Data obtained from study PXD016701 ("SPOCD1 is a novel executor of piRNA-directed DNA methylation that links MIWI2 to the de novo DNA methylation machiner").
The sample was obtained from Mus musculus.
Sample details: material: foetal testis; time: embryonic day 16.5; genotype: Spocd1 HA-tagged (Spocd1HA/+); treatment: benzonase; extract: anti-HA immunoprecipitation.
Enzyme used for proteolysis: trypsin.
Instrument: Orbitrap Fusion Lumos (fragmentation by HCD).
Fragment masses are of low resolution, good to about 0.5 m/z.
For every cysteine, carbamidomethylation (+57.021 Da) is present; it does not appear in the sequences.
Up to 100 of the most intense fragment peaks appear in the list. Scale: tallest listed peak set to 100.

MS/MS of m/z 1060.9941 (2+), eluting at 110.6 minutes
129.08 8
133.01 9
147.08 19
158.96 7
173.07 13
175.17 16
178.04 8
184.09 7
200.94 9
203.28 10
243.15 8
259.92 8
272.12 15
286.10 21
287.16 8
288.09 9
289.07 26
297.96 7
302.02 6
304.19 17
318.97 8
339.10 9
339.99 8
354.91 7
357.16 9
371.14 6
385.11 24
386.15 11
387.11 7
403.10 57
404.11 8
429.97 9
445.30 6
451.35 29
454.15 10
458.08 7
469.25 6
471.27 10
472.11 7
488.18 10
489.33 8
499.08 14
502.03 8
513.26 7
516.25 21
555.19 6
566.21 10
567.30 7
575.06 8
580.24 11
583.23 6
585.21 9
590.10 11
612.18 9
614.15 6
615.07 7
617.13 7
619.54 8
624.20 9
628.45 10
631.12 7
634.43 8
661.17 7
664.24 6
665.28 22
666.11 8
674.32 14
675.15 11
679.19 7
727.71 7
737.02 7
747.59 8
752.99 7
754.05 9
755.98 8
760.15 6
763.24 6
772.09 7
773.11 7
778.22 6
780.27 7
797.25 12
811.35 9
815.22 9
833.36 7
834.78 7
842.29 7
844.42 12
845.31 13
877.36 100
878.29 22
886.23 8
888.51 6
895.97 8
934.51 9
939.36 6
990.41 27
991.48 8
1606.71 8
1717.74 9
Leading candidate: CQNIEEEVELPDVDYLR
ID confidence: near certain
Theoretical neutral mass: 2119.9732 Da
Error: +0.2 ppm
Precursor neutral mass: 2119.974 Da
Order not fixed by the main ion series: C1-Q2, E7-E9
Fragment assignments: a1+ 133.01 | y1+ 175.17 | b2-NH3+ 272.12 | y2+ 288.09 | b2+ 289.07 | b3-H2O+ 385.11 | b3+ 403.10 | b3+ isotope 404.11 | y3+ 451.35 | a4+ 488.18 | b4-NH3+ 499.08 | b4+ 516.25 | y4+ 566.21 | a5+ 617.13 | y5+ 665.28 | y5+ isotope 666.11 | y11++ 674.32 | y6-NH3+ 763.24 | y6+ 780.27 | y7+ 877.36 | y7+ isotope 878.29 | b7-NH3+ 886.23 | y8+ 990.41 | y8+ isotope 991.48